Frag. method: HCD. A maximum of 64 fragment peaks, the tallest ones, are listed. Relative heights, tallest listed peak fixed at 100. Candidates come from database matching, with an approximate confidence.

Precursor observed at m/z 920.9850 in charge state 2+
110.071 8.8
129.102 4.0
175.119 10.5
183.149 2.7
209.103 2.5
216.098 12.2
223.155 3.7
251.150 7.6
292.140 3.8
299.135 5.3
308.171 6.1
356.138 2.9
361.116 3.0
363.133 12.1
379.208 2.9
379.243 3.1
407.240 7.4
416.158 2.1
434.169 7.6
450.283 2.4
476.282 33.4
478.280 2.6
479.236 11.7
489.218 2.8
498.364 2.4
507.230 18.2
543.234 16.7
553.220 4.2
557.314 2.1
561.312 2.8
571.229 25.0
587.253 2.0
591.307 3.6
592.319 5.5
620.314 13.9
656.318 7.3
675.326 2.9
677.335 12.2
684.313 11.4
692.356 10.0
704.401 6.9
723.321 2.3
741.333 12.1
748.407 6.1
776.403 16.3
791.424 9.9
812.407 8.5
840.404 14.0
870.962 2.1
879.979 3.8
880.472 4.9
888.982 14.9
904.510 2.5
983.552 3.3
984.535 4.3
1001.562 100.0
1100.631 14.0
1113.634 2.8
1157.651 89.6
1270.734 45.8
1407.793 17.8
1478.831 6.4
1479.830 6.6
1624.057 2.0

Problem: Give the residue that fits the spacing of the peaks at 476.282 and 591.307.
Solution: The step is 115.025; aspartate (D) has residue mass 115.027 and matches it.

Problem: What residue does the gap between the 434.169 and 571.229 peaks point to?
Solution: Measured gap 137.060 versus residue mass 137.059: a match to histidine (H).

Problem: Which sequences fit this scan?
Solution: TNM[+15.9949]AHLGVPIVTDSTLR - 99%

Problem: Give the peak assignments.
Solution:
1001.562	y(9)
1157.651	y(11)
1270.734	y(12)
476.282	y(4)
571.229	b(5)
507.230	b(5)-64
1407.793	y(13)
543.234	a(5)
776.403	b(8)-64
888.982	prec-64(2+)
840.404	b(8)
1100.631	y(10)
620.314	b(6)-64
216.098	b(2)
677.335	b(7)-64
363.133	b(3)
741.333	b(7)
684.313	b(6)
175.119	y(1)
692.356	y(6)
791.424	y(7)
110.071	imm H
812.407	a(8)
434.169	b(4)
251.150	HL internal
407.240	HLGV internal
656.318	a(6)
704.401	y(13)(2+)
1479.830	y(14) isotope
1478.831	y(14)
308.171	HLG internal
299.135	b(3)-64
984.535	y(9)-17
553.220	b(5)-18
223.155	HL-28 internal
591.307	y(5)
983.552	y(9)-18
675.326	y(6)-17
356.138	M[+15.9949]AH internal
379.208	AHLG internal
904.510	y(8)
209.103	AH internal
723.321	b(7)-18
416.158	b(4)-18

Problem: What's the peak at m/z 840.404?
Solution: You are looking at b(8) at m/z 840.404, which corresponds to the first 8 residues (TNMAHLGV), charge 1+.

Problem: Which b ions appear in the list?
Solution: b2, b3, b4, b5, b6, b7 and b8.